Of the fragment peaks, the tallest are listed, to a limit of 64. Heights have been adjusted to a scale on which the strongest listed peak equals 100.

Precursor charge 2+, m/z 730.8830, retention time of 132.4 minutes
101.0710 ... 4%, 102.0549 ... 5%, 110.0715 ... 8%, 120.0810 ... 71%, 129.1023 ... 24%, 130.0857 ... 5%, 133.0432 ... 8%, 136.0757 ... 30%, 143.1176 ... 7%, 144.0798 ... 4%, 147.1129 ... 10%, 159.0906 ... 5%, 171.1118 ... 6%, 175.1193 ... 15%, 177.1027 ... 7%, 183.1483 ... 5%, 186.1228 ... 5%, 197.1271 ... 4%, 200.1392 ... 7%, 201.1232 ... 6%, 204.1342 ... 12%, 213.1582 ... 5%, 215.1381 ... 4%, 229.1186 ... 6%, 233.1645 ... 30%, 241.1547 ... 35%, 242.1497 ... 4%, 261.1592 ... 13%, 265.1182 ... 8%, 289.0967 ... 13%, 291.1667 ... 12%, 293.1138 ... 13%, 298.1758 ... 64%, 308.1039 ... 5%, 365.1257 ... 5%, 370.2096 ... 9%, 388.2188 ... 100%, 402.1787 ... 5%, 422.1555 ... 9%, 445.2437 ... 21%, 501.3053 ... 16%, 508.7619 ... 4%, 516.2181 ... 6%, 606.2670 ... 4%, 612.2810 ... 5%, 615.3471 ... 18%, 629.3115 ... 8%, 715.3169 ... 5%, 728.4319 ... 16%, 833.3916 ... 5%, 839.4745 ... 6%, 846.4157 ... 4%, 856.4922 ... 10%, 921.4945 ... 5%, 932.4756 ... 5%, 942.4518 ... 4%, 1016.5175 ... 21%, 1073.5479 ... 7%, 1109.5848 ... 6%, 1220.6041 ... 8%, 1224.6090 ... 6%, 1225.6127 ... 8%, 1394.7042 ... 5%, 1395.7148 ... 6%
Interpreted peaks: 147.1129 = y1, 204.1342 = y2, 291.1667 = y3, 388.2188 = y4, 501.3053 = y5, 615.3471 = y6, 728.4319 = y7, 856.4922 = y8, 1016.5175 = y9, 508.7619 = y9^2+, 1220.6041 = y11, 241.1547 = b2, 298.1758 = b3, 445.2437 = b4, 846.4157 = b7, 1073.5479 = b9, 129.1023 = y1-H2O, 130.0857 = y1-NH3, 186.1228 = y2-H2O, 370.2096 = y4-H2O, 715.3169 = b6-H2O, 942.4518 = b8-H2O, 213.1582 = a2, 143.1176 = internal LG-CO, 171.1118 = internal LG, 242.1497 = internal QL, 289.0967 = internal C[+57.0215]Q, 308.1039 = internal FC[+57.0215], 365.1257 = internal GFC[+57.0215], 402.1787 = internal C[+57.0215]QL, 101.0710 = imm. Q, 120.0810 = imm. F, 133.0432 = imm. C(cam)
Top hit: [+27.9949]-VLGFC[+57.0215]QLNLPSGK, probable
Monoisotopic mass: 1459.7493 Da; Error: +1.4 ppm; Share of listed intensity explained: 68%; Bonds covered: 11 of 12; From protein: Sodium/potassium-transporting ATPase subunit alpha-2 (Atp1a2, Q6PIE5); Protein positions: 549-561; Measured neutral mass: 1459.751 Da; Residues whose order the peaks leave open: V1-L2

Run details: This one is from Mus musculus. Sample details: genotype: wild type; material: forebrain; extract: integral membrane fraction (carbonate-extracted); time: adult. Protein digestion was performed with trypsin.